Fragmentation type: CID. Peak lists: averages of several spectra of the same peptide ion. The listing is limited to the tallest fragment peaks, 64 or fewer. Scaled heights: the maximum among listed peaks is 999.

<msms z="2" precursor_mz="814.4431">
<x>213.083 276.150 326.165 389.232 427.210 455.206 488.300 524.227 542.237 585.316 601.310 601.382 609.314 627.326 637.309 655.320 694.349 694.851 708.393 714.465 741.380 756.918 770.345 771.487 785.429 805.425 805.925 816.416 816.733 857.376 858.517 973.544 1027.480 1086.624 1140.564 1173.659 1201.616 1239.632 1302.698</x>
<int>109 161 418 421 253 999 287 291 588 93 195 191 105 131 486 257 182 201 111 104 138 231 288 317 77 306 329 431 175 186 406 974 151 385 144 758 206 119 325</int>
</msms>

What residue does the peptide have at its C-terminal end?
Lysine, symbol K.

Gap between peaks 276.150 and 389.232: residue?
Difference 113.082, in line with leucine or isoleucine (L/I) (residue mass 113.084).

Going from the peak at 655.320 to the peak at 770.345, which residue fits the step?
Between the peaks lies a gap of 115.025, matching aspartate (D), for which the residue mass is 115.027.

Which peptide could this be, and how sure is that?
#1 DPLESIDSGLLVIEK 99%

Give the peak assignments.
455.206 = b4+, 973.544 = y9+, 1173.659 = y11+, 542.237 = b5+, 637.309 = b6-H2O+, 389.232 = y3+, 326.165 = b3+, 858.517 = y8+, 1086.624 = y10+, 805.925 = prec-NH3++, 1302.698 = y12+, 771.487 = y7+, 805.425 = prec-H2O++, 524.227 = b5-H2O+, 770.345 = b7+, 488.300 = y4+, 655.320 = b6+, 427.210 = a4+, 756.918 = y14++, 601.382 = y5+, 857.376 = b8+, 276.150 = y2+, 1027.480 = b10+, 1140.564 = b11+, 627.326 = a6+, 1239.632 = b12+, 708.393 = y13++, 213.083 = b2+, 714.465 = y6+

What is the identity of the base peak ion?
The ion b4+ accounts for m/z 455.206: the first 4 residues (DPLE), charge 1+.